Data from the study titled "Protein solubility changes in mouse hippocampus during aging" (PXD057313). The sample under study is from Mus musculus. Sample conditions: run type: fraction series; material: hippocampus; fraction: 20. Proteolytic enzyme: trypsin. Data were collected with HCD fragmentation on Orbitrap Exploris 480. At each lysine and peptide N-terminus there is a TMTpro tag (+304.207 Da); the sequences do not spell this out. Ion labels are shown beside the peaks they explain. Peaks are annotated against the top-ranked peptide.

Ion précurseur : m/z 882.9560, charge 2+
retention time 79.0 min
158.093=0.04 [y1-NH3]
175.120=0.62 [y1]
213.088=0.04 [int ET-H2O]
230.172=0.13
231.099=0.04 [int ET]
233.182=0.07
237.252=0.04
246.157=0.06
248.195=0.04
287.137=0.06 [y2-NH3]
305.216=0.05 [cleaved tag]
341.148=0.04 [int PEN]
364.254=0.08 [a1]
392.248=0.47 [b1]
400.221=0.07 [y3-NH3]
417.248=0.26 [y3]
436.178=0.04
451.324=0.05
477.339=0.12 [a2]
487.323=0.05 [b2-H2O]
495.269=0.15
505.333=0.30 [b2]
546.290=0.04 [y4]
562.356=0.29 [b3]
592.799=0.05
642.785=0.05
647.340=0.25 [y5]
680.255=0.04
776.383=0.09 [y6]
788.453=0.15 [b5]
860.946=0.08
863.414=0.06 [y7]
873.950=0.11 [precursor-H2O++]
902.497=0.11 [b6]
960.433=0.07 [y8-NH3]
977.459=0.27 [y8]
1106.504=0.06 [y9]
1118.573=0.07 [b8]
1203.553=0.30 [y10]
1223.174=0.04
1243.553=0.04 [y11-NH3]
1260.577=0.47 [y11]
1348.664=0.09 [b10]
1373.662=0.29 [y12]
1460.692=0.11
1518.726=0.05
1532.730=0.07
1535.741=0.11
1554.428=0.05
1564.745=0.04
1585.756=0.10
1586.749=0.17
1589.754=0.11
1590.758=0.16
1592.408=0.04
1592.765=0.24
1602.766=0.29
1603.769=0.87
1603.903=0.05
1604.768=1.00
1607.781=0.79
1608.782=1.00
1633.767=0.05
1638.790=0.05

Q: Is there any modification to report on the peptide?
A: No reportable modification.

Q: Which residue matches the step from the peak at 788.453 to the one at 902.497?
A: Measured gap 114.044 versus residue mass 114.043: a match to asparagine (N).

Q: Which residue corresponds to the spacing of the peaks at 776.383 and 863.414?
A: The gap amounts to 87.031; the matching residue is serine (S) at residue mass 87.032.

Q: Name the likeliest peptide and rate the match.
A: SLGPENSETELER - very strong

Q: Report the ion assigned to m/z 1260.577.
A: m/z 1260.577 = y11; the last 11 residues (GPENSETELER), charge 1+.

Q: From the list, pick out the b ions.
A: b1, b2, b3, b5, b6, b8 and b10.

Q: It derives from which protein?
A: Shootin-1 (Shtn1, Q8K2Q9), residues 467 to 479.